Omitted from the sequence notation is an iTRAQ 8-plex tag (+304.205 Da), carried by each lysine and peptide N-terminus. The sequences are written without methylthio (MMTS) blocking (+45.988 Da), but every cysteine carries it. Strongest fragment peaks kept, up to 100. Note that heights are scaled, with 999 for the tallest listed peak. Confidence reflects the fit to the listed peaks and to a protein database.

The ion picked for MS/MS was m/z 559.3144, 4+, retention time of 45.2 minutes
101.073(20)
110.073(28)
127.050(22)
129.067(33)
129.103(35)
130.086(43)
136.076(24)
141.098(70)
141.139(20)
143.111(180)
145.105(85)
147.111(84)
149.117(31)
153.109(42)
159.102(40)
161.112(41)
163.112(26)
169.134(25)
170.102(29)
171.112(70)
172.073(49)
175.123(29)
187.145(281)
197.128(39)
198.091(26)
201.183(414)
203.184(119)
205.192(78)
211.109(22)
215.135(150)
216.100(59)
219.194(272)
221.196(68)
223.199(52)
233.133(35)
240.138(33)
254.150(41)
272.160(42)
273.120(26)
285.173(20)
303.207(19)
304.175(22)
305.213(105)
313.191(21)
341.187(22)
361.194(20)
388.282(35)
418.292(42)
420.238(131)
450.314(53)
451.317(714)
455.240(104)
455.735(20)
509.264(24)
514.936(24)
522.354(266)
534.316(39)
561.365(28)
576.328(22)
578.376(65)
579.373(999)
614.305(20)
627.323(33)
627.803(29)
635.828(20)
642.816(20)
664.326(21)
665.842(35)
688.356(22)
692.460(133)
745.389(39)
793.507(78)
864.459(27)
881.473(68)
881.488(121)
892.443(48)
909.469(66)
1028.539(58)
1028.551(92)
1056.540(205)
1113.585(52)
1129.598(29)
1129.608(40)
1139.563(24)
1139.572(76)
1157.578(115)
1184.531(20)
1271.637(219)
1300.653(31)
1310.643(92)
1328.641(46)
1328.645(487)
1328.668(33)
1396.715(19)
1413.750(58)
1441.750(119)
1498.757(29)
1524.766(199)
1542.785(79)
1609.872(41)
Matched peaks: 129.067 is GA internal, 171.112 is GL internal, 172.073 is NG internal, 254.150 is GLT-H2O internal, 272.160 is GLT internal, 273.120 is TNG internal, 305.213 is intact tag, 420.238 is b(1), 451.317 is y(1), 455.240 is b(5)²⁺, 522.354 is y(2), 561.365 is y(3)-H2O, 579.373 is y(3), 627.803 is b(8)-NH3²⁺, 688.356 is b(3)-NH3, 692.460 is y(4), 793.507 is y(5), 881.473 is a(5), 892.443 is b(5)-NH3, 909.469 is b(5), 1028.539 is a(6), 1056.540 is b(6), 1129.598 is a(7), 1139.572 is b(7)-H2O, 1157.578 is b(7), 1271.637 is b(8), 1300.653 is a(9), 1310.643 is b(9)-H2O, 1328.645 is b(9), 1441.750 is b(10), 1524.766 is b(11)-H2O, 1542.785 is b(11)
Proposed sequence: DREGFFTNGLTLGAK (confident)
Modifications: only the fixed ones | Formula: C86[13C]14H160N26[15N]2O29 | Precursor error: -1.4 ppm | Explained intensity: 56% | Cleavages seen: 11 of 14 | Precursor neutral mass: 2233.228 Da

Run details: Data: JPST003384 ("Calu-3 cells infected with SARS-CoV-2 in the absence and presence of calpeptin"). This sample is of Homo sapiens origin. Experimental condition: strain: Calu-3; material: cells. Enzymatic digestion was performed using trypsin. Spectrometer: TripleTOF 5600.